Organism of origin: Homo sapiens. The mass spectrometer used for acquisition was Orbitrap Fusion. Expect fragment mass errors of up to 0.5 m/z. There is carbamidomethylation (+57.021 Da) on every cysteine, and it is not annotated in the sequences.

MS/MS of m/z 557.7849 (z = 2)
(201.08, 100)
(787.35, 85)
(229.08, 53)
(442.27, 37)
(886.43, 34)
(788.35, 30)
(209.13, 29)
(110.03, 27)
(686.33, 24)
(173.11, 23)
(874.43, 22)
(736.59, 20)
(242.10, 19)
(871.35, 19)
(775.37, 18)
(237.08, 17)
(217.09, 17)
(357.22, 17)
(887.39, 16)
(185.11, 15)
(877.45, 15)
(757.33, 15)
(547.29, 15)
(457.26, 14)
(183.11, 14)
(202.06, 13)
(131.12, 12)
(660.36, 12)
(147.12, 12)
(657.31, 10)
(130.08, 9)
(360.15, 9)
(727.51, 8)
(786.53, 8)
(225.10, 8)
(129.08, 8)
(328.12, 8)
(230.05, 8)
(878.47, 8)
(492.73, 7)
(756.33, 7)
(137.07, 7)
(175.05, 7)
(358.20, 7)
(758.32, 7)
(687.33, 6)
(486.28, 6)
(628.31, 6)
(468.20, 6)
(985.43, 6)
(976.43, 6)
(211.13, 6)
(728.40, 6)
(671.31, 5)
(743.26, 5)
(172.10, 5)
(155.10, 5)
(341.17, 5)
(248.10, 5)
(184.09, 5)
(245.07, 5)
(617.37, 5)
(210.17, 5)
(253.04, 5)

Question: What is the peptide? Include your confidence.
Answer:
1. DLVTEDTGVR(+10.01)	98%

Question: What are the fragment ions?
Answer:
185.11,y1
341.17,y3
442.27,y4
686.33,y6
787.35,y7
886.43,y8
229.08,b2
328.12,b3
211.13,b2-H2O
756.33,b7-H2O
201.08,a2
687.33,y6 M+1
788.35,y7 M+1
887.39,y8 M+1

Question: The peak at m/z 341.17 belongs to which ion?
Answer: The signal at m/z 341.17 is annotated y3: the last 3 residues (GVR), charge 1+.

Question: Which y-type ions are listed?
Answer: y1, y3, y4, y6, y7 and y8.

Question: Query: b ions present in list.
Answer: b2 and b3.

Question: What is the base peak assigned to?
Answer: The peak at m/z 201.08 is the ion a2, which here means the first 2 residues (DL), charge 1+, minus CO.